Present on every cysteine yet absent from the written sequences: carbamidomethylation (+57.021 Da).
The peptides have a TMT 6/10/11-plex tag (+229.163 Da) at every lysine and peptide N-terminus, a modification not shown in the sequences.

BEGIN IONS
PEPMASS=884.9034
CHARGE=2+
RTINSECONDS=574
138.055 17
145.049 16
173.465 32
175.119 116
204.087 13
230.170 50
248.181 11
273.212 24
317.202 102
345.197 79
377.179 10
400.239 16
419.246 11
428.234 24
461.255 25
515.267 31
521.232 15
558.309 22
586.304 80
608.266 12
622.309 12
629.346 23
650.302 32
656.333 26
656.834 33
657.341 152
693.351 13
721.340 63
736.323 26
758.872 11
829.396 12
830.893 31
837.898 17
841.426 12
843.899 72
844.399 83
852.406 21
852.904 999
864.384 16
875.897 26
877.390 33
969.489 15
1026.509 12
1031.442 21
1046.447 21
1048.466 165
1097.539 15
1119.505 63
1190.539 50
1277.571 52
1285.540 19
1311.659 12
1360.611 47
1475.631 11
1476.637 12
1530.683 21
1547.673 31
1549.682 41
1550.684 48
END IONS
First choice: DM(ox)SAAPSQGASGSSDR
Estimated probability: 99%
Alternatives: none close
Formula: C65[13C]4H114N21[15N]O30S | Intensity explained: 75% | Cleavages seen: 11 of 15 | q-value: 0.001 | Protein match: C3H1-type domain-containing protein (CTHT_0009160, G0S088) | Position in protein: 598-613 | Observed mass: 1767.792 Da
Peak annotations:
ion	m/z
y1	175.119
tag ion	230.170
a1	317.202
b1	345.197
y3	377.179
b2-CH4SO	428.234
b3-CH4SO	515.267
y5	521.232
b4-CH4SO	586.304
y6	608.266
a4	622.309
b4	650.302
b5-CH4SO	657.341
b5	721.340
y8	736.323
b7-CH4SO	841.426
precursor-CH4SO++	852.904
y9	864.384
precursor-H2O++	875.897
b8-CH4SO	969.489
b9-CH4SO	1026.509
y11-NH3	1031.442
y11	1048.466
b10-CH4SO	1097.539
y12	1119.505
y13	1190.539
y14	1277.571
y15-CH4SO	1360.611
b15-CH4SO	1530.683

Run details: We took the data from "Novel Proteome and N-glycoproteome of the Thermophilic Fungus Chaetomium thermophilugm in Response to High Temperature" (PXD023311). Sample origin: Thermochaetoides thermophila. Enzymatic digestion was performed using trypsin. MS/MS on Q Exactive Plus, fragmentation by HCD.